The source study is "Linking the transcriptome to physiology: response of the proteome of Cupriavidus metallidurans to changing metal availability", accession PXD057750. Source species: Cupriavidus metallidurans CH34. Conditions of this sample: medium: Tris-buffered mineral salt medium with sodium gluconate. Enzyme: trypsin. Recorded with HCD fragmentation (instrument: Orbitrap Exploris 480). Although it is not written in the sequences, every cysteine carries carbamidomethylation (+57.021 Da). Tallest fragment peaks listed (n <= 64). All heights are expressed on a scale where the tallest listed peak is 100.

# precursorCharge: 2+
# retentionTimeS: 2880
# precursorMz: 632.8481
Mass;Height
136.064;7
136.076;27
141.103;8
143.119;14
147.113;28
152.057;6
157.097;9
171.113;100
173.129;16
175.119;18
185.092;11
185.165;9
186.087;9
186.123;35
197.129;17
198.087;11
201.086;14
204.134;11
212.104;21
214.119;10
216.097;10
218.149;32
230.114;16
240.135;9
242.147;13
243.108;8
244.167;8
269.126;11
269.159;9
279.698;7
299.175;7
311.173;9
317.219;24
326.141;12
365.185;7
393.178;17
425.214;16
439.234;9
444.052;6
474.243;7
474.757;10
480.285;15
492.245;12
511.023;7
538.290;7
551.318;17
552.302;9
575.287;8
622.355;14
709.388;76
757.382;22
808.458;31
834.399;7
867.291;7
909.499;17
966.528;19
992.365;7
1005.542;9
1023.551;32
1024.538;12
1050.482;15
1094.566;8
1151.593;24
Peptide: LGAGGTVSAAYVAK
Reliability: near certain, 99%
Alternative assignments: none
Formula: C56H93N15O18; Mass error: -0.5 ppm; Matched intensity: 62%; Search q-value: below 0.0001; Species: Cupriavidus metallidurans; Order taken from the database: none
Ion assignments:
171.11  b2
709.39  y7
218.15  y2
1023.55  y11
808.46  y8
147.11  y1
136.08  imm. Y
317.22  y3
1151.59  y13
212.10  SAA-H2O internal
966.53  y10
551.32  y5
909.50  y9
393.18  SAAY internal
230.11  SAA internal
480.29  y4
622.36  y6
143.12  a2
242.15  b3
198.09  GGT-H2O internal
474.76  y10-H2O++
216.10  GGT internal
186.09  GAG internal
439.23  b6-H2O
1005.54  y11-H2O
1094.57  y12
243.11  GAGG internal
538.29  b7-H2O
299.18  b4